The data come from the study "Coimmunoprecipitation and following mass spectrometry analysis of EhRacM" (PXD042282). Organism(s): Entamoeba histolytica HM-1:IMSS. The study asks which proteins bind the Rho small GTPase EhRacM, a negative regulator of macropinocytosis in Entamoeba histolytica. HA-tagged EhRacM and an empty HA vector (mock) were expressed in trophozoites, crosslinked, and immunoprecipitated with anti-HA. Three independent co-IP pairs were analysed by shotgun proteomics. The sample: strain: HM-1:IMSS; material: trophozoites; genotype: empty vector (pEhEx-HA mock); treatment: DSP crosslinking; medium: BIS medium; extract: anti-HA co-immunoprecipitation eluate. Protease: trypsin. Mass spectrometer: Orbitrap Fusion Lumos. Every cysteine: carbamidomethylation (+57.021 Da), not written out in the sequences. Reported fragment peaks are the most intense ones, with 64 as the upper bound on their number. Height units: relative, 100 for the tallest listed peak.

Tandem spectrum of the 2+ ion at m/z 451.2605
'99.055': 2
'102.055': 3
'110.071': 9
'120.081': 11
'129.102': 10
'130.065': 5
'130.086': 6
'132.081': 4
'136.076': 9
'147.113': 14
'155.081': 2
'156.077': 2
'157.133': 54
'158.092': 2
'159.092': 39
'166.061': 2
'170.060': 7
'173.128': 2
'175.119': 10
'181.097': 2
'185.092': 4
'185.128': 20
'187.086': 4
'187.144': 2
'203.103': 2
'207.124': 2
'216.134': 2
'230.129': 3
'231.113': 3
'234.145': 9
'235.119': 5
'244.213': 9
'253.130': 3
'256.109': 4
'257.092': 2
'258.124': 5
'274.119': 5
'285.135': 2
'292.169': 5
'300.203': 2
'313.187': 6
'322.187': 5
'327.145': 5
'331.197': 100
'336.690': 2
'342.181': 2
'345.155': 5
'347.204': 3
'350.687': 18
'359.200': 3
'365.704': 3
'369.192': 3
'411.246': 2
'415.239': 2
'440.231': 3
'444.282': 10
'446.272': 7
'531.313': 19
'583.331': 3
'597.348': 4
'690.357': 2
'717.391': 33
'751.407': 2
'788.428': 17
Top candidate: LAWSIPSK
Confidence: confident, 99%
Modifications: none
Theoretical neutral mass: 900.5069 Da
Mass error: -0.5 ppm
Intensity explained: 72%
Cleavages seen: 7 of 7
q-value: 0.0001
Protein: Protein TRANSPARENT TESTA GLABRA (EHI_105120, C4M117)
Taxon: Entamoeba histolytica
Measured neutral mass: 900.506 Da
Explained peaks: 129.10 -> y1-H2O; 130.09 -> y1-NH3; 147.11 -> y1; 157.13 -> a2; 159.09 -> immonium W; 185.09 -> int PS; 185.13 -> b2; 216.13 -> y2-H2O; 230.13 -> int AW-CO; 234.15 -> y2; 256.11 -> int WS-H2O; 258.12 -> int AW; 274.12 -> int WS; 313.19 -> y3-H2O; 327.15 -> int AWS-H2O; 331.20 -> y3; 345.16 -> int AWS; 350.69 -> y6-NH3 2+; 359.20 -> y6 2+; 440.23 -> b4-H2O; 444.28 -> y4; 531.31 -> y5; 717.39 -> y6; 788.43 -> y7